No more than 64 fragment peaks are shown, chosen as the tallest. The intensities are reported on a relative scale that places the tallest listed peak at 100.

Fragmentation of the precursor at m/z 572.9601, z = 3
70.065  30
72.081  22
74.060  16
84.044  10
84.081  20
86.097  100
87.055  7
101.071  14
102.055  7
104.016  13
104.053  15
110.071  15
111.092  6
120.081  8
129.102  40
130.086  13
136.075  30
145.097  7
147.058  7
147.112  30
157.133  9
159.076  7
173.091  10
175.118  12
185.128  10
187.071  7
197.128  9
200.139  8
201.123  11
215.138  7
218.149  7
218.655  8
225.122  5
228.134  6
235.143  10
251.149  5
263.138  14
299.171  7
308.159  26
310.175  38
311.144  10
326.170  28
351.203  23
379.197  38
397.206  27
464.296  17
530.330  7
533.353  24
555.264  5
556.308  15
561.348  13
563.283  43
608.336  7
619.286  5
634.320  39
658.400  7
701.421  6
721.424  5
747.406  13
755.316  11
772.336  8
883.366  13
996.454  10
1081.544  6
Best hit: C[Propionamide]KAEHDQLLLNYAK
P(correct): 0.90
PTMs: propionamide on C1
Elemental formula: C75H121N21O23S
Calculated monoisotopic mass: 1715.8665 Da
Error: -4.7 ppm
Bonds covered: 6 of 13
Neutral mass: 1715.858 Da
Identified fragments:
| m/z | ion |
|---|---|
| 147.112 | y1+ |
| 74.060 | y1++ |
| 218.149 | y2+ |
| 608.336 | y5+ |
| 721.424 | y6+ |
| 755.316 | b6+ |
| 883.366 | b7+ |
| 996.454 | b8+ |
| 555.264 | b9++ |
| 129.102 | y1-H2O+ |
| 130.086 | y1-NH3+ |
| 200.139 | y2-H2O+ |
| 201.123 | y2-NH3+ |
| 147.058 | a1+ |
| 84.044 | imm(E-H2O) |
| 84.081 | imm(K-NH3) |
| 86.097 | imm(L/I) |
| 87.055 | imm(N) |
| 101.071 | imm(Q) |
| 102.055 | imm(E) |
| 110.071 | imm(H) |
| 136.075 | imm(Y) |

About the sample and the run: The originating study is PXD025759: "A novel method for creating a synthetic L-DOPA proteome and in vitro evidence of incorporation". The material is from Homo sapiens. Experimental condition: strain: SH-SY5Y; material: cell lysate tryptic digest (pooled, untreated cells); treatment: none (unconverted control digest); dose: none. The digest was prepared with trypsin. MS/MS acquired on Q Exactive.